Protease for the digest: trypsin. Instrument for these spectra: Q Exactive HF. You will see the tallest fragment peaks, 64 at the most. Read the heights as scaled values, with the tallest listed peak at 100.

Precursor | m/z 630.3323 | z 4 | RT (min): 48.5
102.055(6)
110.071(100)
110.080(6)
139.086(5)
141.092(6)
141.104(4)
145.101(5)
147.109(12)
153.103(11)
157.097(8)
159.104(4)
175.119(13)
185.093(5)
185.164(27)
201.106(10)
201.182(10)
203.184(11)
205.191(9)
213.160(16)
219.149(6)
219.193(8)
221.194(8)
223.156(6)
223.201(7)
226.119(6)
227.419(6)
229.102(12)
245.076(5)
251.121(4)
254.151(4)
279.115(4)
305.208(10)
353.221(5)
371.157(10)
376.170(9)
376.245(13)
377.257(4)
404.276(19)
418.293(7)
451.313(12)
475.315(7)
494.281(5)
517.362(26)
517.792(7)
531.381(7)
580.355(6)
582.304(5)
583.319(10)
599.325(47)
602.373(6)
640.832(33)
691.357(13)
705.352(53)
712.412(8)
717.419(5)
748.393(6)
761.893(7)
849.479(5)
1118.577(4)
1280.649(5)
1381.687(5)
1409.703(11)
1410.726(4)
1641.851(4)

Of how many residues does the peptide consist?
Number of residues: 18.

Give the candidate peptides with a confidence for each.
[+304.2054]-ALREPYMDEIFHLPQAQR (confidence 0.99)

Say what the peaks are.
102.055 = imm. E | 110.071 = imm. H | 175.119 = y1 | 226.119 = internal PQ | 245.076 = internal DE | 376.245 = b1 | 517.792 = b6++ | 582.304 = y5-NH3 | 583.319 = b7++ | 599.325 = y5 | 640.832 = b8++ | 705.352 = b9++ | 712.412 = y6 | 761.893 = b10++ | 849.479 = y7 | 1280.649 = b8 | 1409.703 = b9

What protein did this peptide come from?
Dol-P-Glc:Glc(2)Man(9)GlcNAc(2)-PP-Dol alpha-1,2-glucosyltransferase (A0A8C2QRT2), residues 34 to 51 (not unique: other genes encoding it, 2).

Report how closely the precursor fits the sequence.
m/z calculated: 630.3349. Resulting error: -4.1 ppm.

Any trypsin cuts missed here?
1, C-terminal to R3.